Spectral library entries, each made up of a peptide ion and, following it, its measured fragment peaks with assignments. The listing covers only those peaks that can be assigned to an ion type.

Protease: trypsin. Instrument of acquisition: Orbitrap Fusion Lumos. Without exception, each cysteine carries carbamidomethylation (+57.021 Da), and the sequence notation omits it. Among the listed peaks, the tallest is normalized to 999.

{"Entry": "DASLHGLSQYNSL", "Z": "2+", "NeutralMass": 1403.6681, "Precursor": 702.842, "msms": {"110.071": [292, "Imm-H"], "132.102": [220, "y1"], "136.076": [999, "Imm-Y"], "159.077": [305, "a2"], "174.087": [131, "internal NS-CO"], "184.072": [69, "internal NS-H2O"], "187.071": [164, "b2"], "195.088": [61, "internal HG"], "201.123": [260, "y2-H2O"], "202.082": [344, "internal NS"], "216.098": [175, "internal SQ"], "219.134": [634, "y2"], "256.093": [84, "b3-H2O"], "274.102": [180, "b3"], "278.113": [277, "internal YN"], "308.171": [89, "internal LHG"], "315.166": [208, "y3-H2O"], "316.149": [208, "y3-NH3"], "347.134": [64, "internal YNS-H2O"], "365.143": [112, "internal YNS"], "369.175": [71, "b4-H2O"], "395.206": [77, "internal SLHG"], "478.226": [70, "y4-H2O"], "479.214": [81, "y4-NH3"], "496.249": [293, "a5"], "524.246": [517, "b5"], "563.252": [53, "b6-H2O"], "581.267": [545, "b6"], "666.359": [284, "a7"], "676.338": [96, "b7-H2O"], "694.351": [768, "b7"], "763.372": [350, "b8-H2O"], "781.382": [461, "b8"], "863.428": [62, "y8-H2O"], "881.440": [119, "y8"], "891.429": [837, "b9-H2O"], "909.439": [974, "b9"], "1000.484": [109, "y9-H2O"], "1044.512": [150, "a10"], "1054.488": [117, "b10-H2O"], "1072.505": [599, "b10"], "1158.551": [55, "a11"], "1186.547": [332, "b11"], "1255.567": [71, "b12-H2O"]}}
Match probability: 0.99

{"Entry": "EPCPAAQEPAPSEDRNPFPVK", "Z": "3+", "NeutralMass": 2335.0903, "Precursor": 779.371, "msms": {"101.070": [17, "Imm-Q"], "102.055": [16, "a1"], "129.102": [56, "y1-H2O"], "130.086": [69, "y1-NH3"], "133.043": [241, "Imm-C(cam)"], "141.102": [93, "internal PA-CO"], "147.113": [145, "y1"], "169.097": [134, "internal PA"], "169.133": [66, "internal PV-CO"], "197.128": [41, "internal PV"], "199.108": [80, "a2"], "200.102": [72, "internal AQ"], "209.092": [105, "b2-H2O"], "212.103": [20, "internal NP"], "227.101": [26, "b2"], "230.115": [28, "internal QE-CO"], "240.098": [26, "internal QE-H2O"], "240.133": [63, "internal PAA"], "246.180": [36, "y2"], "258.110": [44, "internal QE"], "329.126": [147, "internal CPA"], "343.233": [387, "y3"], "368.192": [93, "internal PAAQ"], "369.122": [659, "b3-H2O"], "387.132": [62, "b3"], "400.167": [44, "internal CPAA"], "466.172": [108, "b4-H2O"], "497.236": [147, "internal PAAQE"], "537.212": [295, "b5-H2O"], "587.351": [27, "y5"], "608.245": [71, "b6-H2O"], "626.260": [19, "b6"], "699.308": [22, "internal PSEDRN"], "754.316": [20, "b7"], "791.902": [70, "y14++"], "846.922": [26, "y15-H2O++"], "857.495": [95, "y7"], "865.344": [30, "b8-H2O"], "966.984": [25, "y18-NH3++"], "972.524": [26, "y8"], "1268.635": [39, "y11-NH3"], "1285.651": [412, "y11"], "1356.690": [167, "y12"], "1453.741": [999, "y13"], "1564.771": [174, "y14-H2O"], "1582.784": [57, "y14"], "1693.821": [185, "y15-NH3"], "1710.845": [116, "y15"], "1781.885": [282, "y16"], "1852.914": [119, "y17"], "1949.973": [516, "y18"]}}
Match probability: 0.99

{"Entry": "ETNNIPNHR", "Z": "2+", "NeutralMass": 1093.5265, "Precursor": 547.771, "msms": {"102.054": [18, "a1"], "175.119": [83, "y1"], "201.097": [14, "internal NN-CO"], "203.103": [22, "a2"], "213.086": [39, "b2-H2O"], "216.097": [15, "internal TN"], "229.093": [59, "internal NN"], "231.097": [20, "b2"], "262.139": [20, "y4++"], "312.177": [36, "y2"], "327.129": [33, "b3-H2O"], "330.141": [14, "internal TNN"], "342.176": [17, "internal NNI"], "345.138": [11, "b3"], "349.159": [11, "internal PNH"], "424.209": [12, "y7-NH3++"], "426.218": [41, "y3"], "432.724": [14, "y7++"], "441.172": [75, "b4-H2O"], "442.155": [35, "b4-NH3"], "459.181": [60, "b4"], "483.247": [17, "y8++"], "506.246": [82, "y4-NH3"], "523.272": [999, "y4"], "538.766": [16, "prec-H2O++"], "554.251": [45, "b5-H2O"], "572.265": [18, "b5"], "636.357": [104, "y5"], "750.397": [86, "y6"], "847.415": [20, "y7-NH3"], "864.440": [120, "y7"]}}
Match probability: 0.99

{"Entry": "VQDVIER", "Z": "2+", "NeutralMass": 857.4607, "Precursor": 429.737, "msms": {"101.071": [19, "Imm-Q"], "102.055": [14, "Imm-E"], "112.087": [11, "Imm-R-NH3"], "158.092": [20, "y1-NH3"], "175.119": [255, "y1"], "187.108": [27, "internal DV-CO"], "200.140": [26, "a2"], "211.107": [102, "b2-NH3"], "215.103": [37, "internal DV"], "215.139": [15, "internal IE-CO"], "228.134": [107, "b2"], "243.133": [40, "internal IE"], "244.093": [58, "internal QD"], "286.149": [12, "y2-H2O"], "287.134": [77, "y2-NH3"], "304.161": [129, "y2"], "325.153": [11, "b3-H2O"], "326.134": [22, "b3-NH3"], "328.187": [19, "internal DVI"], "343.160": [72, "b3"], "400.218": [48, "y3-NH3"], "417.245": [213, "y3"], "499.289": [14, "y4-NH3"], "516.313": [374, "y4"], "613.330": [12, "y5-H2O"], "614.312": [47, "y5-NH3"], "631.340": [999, "y5"], "741.388": [248, "y6-H2O"], "742.373": [287, "y6-NH3"], "759.398": [295, "y6"]}}
Match probability: 0.99